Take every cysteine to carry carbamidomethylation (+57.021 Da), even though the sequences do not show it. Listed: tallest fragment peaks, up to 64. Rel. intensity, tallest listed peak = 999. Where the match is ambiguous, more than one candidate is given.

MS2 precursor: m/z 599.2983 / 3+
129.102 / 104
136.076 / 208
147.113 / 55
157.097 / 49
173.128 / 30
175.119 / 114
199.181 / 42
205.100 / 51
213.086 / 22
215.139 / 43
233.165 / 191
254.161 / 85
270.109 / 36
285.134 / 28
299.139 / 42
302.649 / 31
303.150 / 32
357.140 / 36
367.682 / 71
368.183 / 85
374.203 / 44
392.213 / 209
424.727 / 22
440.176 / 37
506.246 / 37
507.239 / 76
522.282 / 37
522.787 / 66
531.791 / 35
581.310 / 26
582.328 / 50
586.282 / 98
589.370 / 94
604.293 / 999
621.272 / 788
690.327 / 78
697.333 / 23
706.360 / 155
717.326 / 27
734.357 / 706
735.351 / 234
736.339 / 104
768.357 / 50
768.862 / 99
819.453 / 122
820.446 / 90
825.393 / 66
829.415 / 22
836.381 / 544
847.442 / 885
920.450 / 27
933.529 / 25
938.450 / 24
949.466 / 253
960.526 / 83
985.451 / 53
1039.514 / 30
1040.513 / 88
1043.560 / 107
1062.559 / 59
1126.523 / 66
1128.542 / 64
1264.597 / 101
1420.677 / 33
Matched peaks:
ion	m/z
y1-18	129.102
y1	147.113
PD internal	213.086
IT internal	215.139
b2	254.161
PDG internal	270.109
y6(2+)	302.649
PDGS internal	357.140
b6(2+)	367.682
y4-18	374.203
y4	392.213
b4	506.246
y5	507.239
b9-18(2+)	522.282
y6-18	586.282
y6	604.293
b5	621.272
a6	706.360
b6-17	717.326
b6	734.357
b15(2+)	825.393
y8	836.381
b7	847.442
y9	949.466
b8	960.526
b9-18	1043.560
Possible identities:
1) RPHDDILITMPDGSTK, probability 0.90
Theoretical neutral mass: 1794.8934 Da
Precursor error: -11.3 ppm
Intensity explained: 68%
Backbone bonds with an ion: 10 of 15
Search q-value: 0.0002
Source protein: threonine--tRNA ligase (SMACR_03505, A0A8S8ZFC1)

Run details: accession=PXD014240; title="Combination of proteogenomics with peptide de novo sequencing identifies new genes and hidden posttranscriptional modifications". Sampled organism(s): Sordaria macrospora. Enzyme used for proteolysis: trypsin.